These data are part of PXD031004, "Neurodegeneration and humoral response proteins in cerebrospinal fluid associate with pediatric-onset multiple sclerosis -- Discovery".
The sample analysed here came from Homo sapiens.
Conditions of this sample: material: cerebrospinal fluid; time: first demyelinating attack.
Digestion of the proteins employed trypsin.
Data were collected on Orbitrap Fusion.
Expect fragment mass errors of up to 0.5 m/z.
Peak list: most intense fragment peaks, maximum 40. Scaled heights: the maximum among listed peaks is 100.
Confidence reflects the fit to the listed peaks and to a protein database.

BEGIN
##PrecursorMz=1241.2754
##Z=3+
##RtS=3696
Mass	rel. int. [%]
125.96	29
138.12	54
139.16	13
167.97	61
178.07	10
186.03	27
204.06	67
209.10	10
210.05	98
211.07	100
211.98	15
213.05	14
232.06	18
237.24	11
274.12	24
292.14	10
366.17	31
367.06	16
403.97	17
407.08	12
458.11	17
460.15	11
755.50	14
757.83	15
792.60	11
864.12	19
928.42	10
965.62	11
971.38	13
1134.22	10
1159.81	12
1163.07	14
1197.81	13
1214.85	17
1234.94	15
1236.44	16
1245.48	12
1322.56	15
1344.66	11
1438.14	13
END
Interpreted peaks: y(2)+ at 232.06, y(4)+ at 458.11, y(6)+ at 755.50, b(2)+ at 237.24, b(13)+ at 1322.56, b(24)++ at 1197.81, a(2)+ at 209.10, prec-H2O+++ at 1234.94
Suggested sequence: HVGDLGNVTADKDGVADVSIEDSVISLSGDHC(+57.02)IIGR as its M+1 isotope [85%]; alternatively none of these [15%]
Mods: carbamidomethylation on C32
Formula: C155H254N46O58S
Calculated mass: 3719.8061 Da
Intensity explained: 12%
Order taken from the database: H1-V2, G3-D13, G14-V24, I25-D30, H31-C32, G35-R36